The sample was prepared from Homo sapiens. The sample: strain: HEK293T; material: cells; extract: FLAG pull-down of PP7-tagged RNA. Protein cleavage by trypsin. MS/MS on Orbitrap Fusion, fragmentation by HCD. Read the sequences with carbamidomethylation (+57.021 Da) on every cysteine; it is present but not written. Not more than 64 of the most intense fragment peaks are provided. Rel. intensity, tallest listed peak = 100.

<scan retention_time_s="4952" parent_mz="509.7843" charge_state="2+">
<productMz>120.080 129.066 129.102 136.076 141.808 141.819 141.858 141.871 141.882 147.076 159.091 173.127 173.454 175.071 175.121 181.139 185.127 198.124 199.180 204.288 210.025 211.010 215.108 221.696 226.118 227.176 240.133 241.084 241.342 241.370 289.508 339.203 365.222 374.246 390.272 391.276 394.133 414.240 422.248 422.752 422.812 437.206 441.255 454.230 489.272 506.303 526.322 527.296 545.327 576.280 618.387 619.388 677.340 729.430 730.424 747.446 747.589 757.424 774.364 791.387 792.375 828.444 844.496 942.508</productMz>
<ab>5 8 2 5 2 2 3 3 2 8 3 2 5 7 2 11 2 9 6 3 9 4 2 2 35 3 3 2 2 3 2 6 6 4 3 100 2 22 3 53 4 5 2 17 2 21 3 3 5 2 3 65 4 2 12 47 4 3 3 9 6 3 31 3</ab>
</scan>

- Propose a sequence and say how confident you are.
  #1 SSPQLDPLR[Label:13C(6)] | very high

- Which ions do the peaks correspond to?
  391.276 [y3], 619.388 [y5], 422.752 [y7(2+)], 747.446 [y6], 226.118 [int PQ], 844.496 [y7], 414.240 [y7-NH3(2+)], 506.303 [y4], 454.230 [int PQLD], 730.424 [y6-NH3], 181.139 [y1], 198.124 [int PQ-CO], 147.076 [a2], 175.071 [b2], 365.222 [y6-H2O(2+)], 339.203 [int PQL], 374.246 [y3-NH3], 489.272 [y4-NH3], 729.430 [y6-H2O]

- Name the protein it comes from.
  Protein LSM14 homolog A (LSM14A, Q8ND56), residues 182 to 190.

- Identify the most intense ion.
  Ion: y3. m/z: 391.276. Corresponds to the last 3 residues (PLR), charge 1+.

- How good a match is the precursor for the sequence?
  Theory gives m/z 509.7848; the error is then -1.0 ppm.

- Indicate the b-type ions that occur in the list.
  b2.